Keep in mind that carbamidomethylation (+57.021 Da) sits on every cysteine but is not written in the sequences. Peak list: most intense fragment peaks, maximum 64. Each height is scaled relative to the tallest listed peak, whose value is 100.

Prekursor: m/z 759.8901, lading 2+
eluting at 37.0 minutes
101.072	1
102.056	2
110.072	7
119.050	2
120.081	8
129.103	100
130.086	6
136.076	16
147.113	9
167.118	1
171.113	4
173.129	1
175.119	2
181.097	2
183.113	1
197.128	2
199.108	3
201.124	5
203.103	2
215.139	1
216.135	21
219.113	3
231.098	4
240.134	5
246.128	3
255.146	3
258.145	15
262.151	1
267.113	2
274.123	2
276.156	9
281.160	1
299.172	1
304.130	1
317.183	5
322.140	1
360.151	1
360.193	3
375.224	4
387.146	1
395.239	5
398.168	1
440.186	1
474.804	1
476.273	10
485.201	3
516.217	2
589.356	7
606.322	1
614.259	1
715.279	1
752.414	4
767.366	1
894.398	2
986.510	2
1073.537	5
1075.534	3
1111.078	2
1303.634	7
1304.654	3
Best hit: SKTESSFYLTVEK
Est. probability: 99%
PTMs: none
Theoretical neutral mass: 1517.7613 Da
Precursor mass error: +2.8 ppm
Intensity explained: 78%
Bond coverage: 9 of 12
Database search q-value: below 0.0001
Protein: DUF2259 domain-containing protein (HMPREF9195_00234, A0AA87NRG4)
Residues the ladder does not order: S1-K2, E4-S5, S6-F7
Marked peaks: [(147.113, "y1"), (276.156, "y2"), (375.224, "y3"), (476.273, "y4"), (589.356, "y5"), (752.414, "y6"), (986.510, "y8"), (1303.634, "y11"), (216.135, "b2"), (317.183, "b3"), (767.366, "b7"), (129.103, "y1-H2O"), (130.086, "y1-NH3"), (258.145, "y2-H2O"), (199.108, "b2-NH3"), (299.172, "b3-H2O"), (173.129, "int(TV-CO)"), (183.113, "int(TV-H2O)"), (197.128, "int(LT-H2O)"), (201.124, "int(TV)"), (203.103, "int(TE-CO)"), (215.139, "int(LT)"), (231.098, "int(TE)"), (304.130, "int(SSF-H2O)"), (322.140, "int(SSF)"), (485.201, "int(SSFY)"), (102.056, "imm(E)"), (120.081, "imm(F)"), (136.076, "imm(Y)")]

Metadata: Digestion protease: trypsin. Data acquired on Q Exactive.